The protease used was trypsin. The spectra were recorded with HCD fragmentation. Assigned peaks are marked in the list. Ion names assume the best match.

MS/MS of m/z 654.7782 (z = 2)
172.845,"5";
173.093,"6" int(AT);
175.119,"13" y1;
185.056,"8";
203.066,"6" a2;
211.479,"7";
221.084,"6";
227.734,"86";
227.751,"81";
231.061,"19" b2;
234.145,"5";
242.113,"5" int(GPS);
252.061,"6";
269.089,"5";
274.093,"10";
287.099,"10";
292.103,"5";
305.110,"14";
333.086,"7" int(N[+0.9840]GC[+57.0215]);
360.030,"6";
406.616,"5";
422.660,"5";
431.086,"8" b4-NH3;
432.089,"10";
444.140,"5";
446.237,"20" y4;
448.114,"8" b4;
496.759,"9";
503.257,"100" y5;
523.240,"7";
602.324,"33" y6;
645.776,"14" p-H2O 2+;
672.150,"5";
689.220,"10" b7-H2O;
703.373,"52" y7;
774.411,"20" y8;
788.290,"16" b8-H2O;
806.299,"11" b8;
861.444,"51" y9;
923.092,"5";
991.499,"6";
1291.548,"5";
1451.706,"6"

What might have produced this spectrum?
DN[+0.9840]GC[+57.0215]SATVGPSSR (high, 98%)